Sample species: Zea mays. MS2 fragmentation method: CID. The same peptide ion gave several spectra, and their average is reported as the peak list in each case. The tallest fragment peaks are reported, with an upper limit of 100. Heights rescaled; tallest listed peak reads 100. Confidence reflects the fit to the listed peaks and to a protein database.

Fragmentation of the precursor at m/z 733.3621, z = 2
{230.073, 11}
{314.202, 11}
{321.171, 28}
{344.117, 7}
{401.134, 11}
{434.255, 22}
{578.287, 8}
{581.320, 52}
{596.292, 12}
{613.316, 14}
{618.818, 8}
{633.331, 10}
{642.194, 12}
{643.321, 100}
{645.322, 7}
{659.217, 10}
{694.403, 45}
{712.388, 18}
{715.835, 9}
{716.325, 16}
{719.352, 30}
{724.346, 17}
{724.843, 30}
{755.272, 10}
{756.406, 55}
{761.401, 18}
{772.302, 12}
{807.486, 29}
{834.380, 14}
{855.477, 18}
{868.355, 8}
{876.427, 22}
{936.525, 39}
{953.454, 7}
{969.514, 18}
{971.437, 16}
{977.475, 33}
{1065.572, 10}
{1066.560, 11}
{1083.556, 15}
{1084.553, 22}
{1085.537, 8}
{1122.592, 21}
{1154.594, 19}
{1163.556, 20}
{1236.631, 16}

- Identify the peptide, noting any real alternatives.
  NDNGEELLFLSSK
How sure: 0.99

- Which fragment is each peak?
  230.073 b2
321.171 y3
344.117 b3
401.134 b4
434.255 y4
581.320 y5
618.818 y11 2+
642.194 b6-NH3
659.217 b6
694.403 y6
724.346 p-H2O 2+
724.843 p-NH3 2+
755.272 b7-NH3
772.302 b7
807.486 y7
868.355 b8-NH3
936.525 y8
1065.572 y9
1066.560 y9 isotope
1122.592 y10
1236.631 y11

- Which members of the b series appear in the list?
  b2, b3, b4, b6 and b7.

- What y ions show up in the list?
  y3, y4, y5, y6, y7, y8, y9, y10 and y11.

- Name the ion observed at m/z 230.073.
  Peak m/z 230.073 -> b2: the first 2 residues (ND), charge 1+.